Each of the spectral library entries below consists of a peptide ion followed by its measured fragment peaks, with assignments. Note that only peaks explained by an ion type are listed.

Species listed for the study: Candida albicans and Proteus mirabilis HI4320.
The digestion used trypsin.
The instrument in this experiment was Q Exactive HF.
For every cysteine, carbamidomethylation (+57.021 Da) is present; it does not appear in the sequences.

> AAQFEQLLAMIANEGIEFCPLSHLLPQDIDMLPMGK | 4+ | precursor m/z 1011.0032
    120.081;124 = imm(F)
    129.103;77 = y_1-H2O
    143.082;71 = b_2
    147.113;36 = y_1
    185.128;44 = internal LA
    186.088;85 = internal AN
    186.124;45 = y_2-H2O
    200.104;47 = internal AQ
    201.107;80 = internal PM-CO
    204.134;208 = y_2
    226.119;68 = internal PQ
    229.099;49 = internal PM
    242.151;46 = internal QL
    244.092;116 = internal NE
    251.150;38 = internal HL
    258.108;39 = internal EQ
    271.140;158 = b_3
    277.119;48 = internal FE
    298.211;43 = internal LLA
    301.114;77 = internal NEG
    316.170;40 = internal LAM
    335.175;110 = y_3
    341.145;171 = internal PQD
    372.154;41 = internal ANEG
    405.176;90 = internal QFE
    414.218;84 = y_4-H2O
    432.227;999 = y_4
    454.228;92 = internal LPQD
    545.313;89 = y_5
    547.251;60 = b_5
    569.253;161 = internal PQDID
    661.403;70 = internal PLSHLL
    675.307;60 = b_6
    676.345;76 = y_6
    700.296;70 = internal PQDIDM
    788.391;116 = b_7
    791.381;82 = y_7
    901.477;81 = b_8
    904.464;69 = y_8
    972.521;175 = b_9
    1097.548;50 = y_19-H2O++
    1103.555;67 = b_10
    1244.599;191 = y_11
    1357.680;39 = y_12
    1358.683;45 = y_12 isotope
Assignment confidence: confident, 99%

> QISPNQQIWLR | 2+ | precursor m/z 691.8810
    159.093;171 = imm(W)
    175.119;814 = y_1
    214.155;999 = a_2
    224.138;222 = b_2-H2O
    225.123;216 = b_2-NH3
    311.172;242 = b_3-H2O
    457.251;162 = y_3-NH3
    474.284;348 = y_3
    587.364;347 = y_4
    715.421;298 = y_5
    843.497;150 = y_6
    957.514;164 = y_7
    1054.575;596 = y_8
    1141.612;771 = y_9
Assignment confidence: confident, 99%